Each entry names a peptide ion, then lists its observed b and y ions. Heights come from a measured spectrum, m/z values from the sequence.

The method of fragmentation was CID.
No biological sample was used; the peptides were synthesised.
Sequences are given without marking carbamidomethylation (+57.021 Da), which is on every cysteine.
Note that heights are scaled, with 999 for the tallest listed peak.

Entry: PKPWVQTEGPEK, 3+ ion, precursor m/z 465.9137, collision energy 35
147.113 70 y_1
187.108 23 y_3++
226.155 279 b_2
255.147 46 b_4++
304.681 395 b_5++
330.664 93 y_6++
368.711 116 b_6++
373.208 70 y_3
394.693 116 y_7++
419.235 23 b_7++
430.230 604 y_4
444.227 116 y_8++
483.756 70 b_8++
509.287 93 b_4
512.267 70 b_9++
559.272 349 y_5
560.793 46 b_10++
585.793 813 y_10++
608.355 186 b_5
625.314 163 b_11++
649.841 325 y_11++
660.320 999 y_6
736.414 70 b_6
788.378 302 y_7
887.447 46 y_8

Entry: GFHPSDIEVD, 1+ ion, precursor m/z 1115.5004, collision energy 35
342.156 20 b_3
526.241 20 b_5
641.268 230 b_6
754.352 330 b_7
774.352 390 y_7
883.394 400 b_8
911.411 160 y_8
982.463 999 b_9

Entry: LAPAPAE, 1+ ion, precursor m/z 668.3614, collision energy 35
316.150 370 y_3
353.218 30 b_4
450.271 10 b_5
484.240 999 y_5
521.308 60 b_6
555.277 10 y_6

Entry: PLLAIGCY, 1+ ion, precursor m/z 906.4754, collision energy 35
324.228 320 b_3
342.112 130 y_2
395.265 999 b_4
399.133 110 y_3
508.349 919 b_5
512.217 330 y_4
565.371 370 b_6
583.254 390 y_5
696.339 310 y_6
725.401 799 b_7
809.423 30 y_7